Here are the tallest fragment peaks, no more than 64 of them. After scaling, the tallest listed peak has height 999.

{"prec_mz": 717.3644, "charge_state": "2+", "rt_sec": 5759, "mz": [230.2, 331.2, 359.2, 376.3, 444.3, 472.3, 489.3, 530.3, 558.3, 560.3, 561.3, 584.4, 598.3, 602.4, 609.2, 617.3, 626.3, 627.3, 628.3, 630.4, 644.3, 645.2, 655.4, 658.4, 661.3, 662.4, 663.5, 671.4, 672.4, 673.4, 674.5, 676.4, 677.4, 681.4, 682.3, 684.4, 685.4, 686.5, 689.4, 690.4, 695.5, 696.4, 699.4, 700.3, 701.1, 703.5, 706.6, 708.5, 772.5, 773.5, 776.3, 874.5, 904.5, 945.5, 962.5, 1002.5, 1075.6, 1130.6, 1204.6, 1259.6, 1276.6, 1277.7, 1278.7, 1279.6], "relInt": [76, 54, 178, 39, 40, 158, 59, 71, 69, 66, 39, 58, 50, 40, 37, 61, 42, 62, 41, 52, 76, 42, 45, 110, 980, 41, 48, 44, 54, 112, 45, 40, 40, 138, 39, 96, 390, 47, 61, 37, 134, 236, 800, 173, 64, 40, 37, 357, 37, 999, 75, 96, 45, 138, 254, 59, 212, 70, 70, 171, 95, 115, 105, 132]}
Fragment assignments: y4 at 489.3, y5 at 560.3, y6 at 661.3, y7 at 776.3, y8 at 962.5, y9 at 1075.6, b1 at 359.2, b2 at 472.3, b3 at 658.4, b4 at 773.5, b5 at 874.5, b6 at 945.5, b7 at 1002.5, b8 at 1130.6, b9 at 1259.6, y6-NH3 at 644.3, a2 at 444.3, a3 at 630.4, precursor-H2O++ at 708.5, y6-NH3 isotope at 645.2, y6 isotope at 662.4
Candidate: [TMT6plex]-EIWDTAGQER [secure]
Formula: C59[13C]4H97N16[15N]O21
Calculated monoisotopic mass: 1432.7149 Da
Share of listed intensity explained: 51%
Backbone bonds with an ion: 9 of 9
Peptide ends: one end was not made by the enzyme

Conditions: The sample comes from Mus musculus. The sample: strain: NIH3T3; material: cell lysate; extract: biotinylated 20(S)-hydroxycholesterol probe pulldown; method: TMT6plex labelling, real-time search. Proteins were subjected to digestion with trypsin. The experiment used CID for fragmentation. Fragment tolerance: 0.5 m/z.